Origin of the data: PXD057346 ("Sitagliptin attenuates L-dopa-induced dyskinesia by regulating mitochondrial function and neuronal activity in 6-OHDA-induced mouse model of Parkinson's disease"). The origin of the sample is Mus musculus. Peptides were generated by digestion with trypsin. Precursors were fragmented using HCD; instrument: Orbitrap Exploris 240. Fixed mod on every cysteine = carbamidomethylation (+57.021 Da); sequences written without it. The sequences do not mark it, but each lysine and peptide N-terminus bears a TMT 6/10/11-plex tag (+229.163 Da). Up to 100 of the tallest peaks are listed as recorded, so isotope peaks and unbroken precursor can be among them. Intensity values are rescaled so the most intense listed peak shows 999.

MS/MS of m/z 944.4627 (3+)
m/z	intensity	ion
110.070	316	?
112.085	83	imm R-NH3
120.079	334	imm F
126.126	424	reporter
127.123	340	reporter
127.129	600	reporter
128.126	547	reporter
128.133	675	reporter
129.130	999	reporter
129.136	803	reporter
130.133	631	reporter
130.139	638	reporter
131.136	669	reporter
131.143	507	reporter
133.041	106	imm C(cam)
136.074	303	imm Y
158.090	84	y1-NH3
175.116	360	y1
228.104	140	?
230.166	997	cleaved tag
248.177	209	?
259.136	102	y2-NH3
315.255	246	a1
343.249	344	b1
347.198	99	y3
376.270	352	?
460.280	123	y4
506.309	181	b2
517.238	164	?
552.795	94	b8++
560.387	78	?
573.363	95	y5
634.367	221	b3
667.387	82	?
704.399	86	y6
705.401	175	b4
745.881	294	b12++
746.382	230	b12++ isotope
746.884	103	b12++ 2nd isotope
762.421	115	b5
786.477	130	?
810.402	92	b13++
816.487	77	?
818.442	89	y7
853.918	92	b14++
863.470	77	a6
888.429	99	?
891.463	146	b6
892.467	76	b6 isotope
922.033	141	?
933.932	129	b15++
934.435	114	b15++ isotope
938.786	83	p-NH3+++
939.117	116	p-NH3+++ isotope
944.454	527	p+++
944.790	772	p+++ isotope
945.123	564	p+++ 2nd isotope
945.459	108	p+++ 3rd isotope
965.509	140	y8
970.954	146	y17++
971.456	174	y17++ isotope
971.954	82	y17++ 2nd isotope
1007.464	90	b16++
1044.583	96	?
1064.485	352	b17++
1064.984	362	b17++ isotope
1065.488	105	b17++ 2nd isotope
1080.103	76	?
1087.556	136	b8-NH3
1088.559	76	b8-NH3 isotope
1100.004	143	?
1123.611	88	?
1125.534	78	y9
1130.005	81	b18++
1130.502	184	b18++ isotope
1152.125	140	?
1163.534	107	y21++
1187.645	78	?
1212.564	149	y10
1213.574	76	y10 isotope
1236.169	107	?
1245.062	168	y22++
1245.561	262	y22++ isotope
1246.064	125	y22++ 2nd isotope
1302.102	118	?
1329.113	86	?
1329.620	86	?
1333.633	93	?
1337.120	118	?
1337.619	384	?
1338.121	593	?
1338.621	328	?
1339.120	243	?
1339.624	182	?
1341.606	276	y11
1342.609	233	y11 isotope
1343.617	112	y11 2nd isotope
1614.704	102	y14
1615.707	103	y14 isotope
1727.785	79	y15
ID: LYQAGEGRLGTDESCFNMILATR 99%
Modifications: only the fixed ones
Molecular formula: C118[13C]4H196N33[15N]O39S2
Precursor error: -10.0 ppm
Intensity explained: 79%
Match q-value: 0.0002
Taxon: Mus musculus
Observed mass: 2830.366 Da
Stretches of unproven order: G7-R8, G10-D12, A21-T22